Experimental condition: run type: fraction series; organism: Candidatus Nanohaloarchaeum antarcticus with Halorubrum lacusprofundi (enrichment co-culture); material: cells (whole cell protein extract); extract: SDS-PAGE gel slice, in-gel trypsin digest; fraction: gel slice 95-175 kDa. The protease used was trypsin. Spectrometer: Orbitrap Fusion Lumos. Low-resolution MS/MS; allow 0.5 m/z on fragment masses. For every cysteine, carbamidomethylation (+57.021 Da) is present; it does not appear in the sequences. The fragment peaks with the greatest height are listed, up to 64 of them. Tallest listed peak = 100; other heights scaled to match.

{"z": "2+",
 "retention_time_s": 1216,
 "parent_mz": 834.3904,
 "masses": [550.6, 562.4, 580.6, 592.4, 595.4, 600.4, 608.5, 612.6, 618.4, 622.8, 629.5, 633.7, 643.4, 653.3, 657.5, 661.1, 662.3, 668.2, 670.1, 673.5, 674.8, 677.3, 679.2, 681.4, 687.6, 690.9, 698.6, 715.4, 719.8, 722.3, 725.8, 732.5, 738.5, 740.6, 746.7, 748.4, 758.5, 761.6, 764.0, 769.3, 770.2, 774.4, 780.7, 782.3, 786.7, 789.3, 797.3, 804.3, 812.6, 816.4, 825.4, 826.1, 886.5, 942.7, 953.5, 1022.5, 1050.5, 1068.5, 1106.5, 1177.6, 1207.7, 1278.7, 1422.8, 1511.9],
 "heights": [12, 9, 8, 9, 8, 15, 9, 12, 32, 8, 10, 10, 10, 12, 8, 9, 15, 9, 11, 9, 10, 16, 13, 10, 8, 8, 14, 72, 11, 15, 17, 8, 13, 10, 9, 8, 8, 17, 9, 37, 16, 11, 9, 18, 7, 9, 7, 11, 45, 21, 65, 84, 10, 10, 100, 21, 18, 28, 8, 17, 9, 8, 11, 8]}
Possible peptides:
#1 EVTNRN[Deamidated]GNGYATNTR (almost certain, 99%)
Modifications: deamidation on N6
Elemental formula: C66H106N24O27
Share of listed intensity explained: 31%
Bond coverage: 7 of 14
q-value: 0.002
Precursor neutral mass: 1666.766 Da
Residues whose order the peaks leave open: E1-T3, N4-R5, G7-N8, G9-Y10, N13-R15
Peak labels: 953.5 (y9); 715.4 (b6); 825.4 (parent-H2O 2+); 1068.5 (y10); 1177.6 (b11); 600.4 (b5); 670.1 (y12 2+); 886.5 (b8); 562.4 (y5); 1278.7 (b12); 1106.5 (b10)